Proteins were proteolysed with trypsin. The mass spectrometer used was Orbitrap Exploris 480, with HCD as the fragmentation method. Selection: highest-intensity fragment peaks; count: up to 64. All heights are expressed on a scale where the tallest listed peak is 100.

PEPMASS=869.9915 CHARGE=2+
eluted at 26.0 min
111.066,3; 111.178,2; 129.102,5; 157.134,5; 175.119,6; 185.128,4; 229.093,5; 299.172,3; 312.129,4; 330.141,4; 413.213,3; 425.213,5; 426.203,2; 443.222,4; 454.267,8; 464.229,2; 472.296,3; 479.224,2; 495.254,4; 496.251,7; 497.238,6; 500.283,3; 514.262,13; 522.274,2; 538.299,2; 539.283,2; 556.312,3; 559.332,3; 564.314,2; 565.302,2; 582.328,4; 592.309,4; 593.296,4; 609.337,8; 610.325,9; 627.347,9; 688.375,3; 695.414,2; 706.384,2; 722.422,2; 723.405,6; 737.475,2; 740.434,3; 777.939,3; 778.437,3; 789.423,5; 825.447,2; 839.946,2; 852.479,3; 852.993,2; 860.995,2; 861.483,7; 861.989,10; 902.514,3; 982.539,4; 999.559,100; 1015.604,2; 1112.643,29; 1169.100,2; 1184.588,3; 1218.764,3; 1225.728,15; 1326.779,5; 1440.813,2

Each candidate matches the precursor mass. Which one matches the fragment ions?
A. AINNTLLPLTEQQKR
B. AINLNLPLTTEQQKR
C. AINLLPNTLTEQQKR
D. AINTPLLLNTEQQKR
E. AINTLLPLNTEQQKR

Candidate A, AINNTLLPLTEQQKR. Matching b and y ions: 18 for A, 8 for B, 9 for C, 8 for D and 8 for E.

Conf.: good, 90%
Ions assigned: {"y1": 175.119, "y4": 559.332, "y5": 688.375, "y6": 789.423, "y7": 902.514, "y8": 999.559, "y8^2+": 500.283, "y9": 1112.643, "y10": 1225.728, "y11": 1326.779, "y12": 1440.813, "y13^2+": 777.939, "b2": 185.128, "b3": 299.172, "b4": 413.213, "b5": 514.262, "b6": 627.347, "b7": 740.434, "y8-NH3": 982.539, "b5-H2O": 496.251, "b5-NH3": 497.238, "b6-H2O": 609.337, "b6-NH3": 610.325, "b7-H2O": 722.422, "b7-NH3": 723.405, "a2": 157.134, "prec-H2O^2+": 860.995, "prec-NH3^2+": 861.483, "internal NN": 229.093, "internal NNT-H2O": 312.129, "internal NNT": 330.141, "internal INNT": 443.222, "y13^2+ isotope": 778.437, "prec-NH3^2+ isotope": 861.989}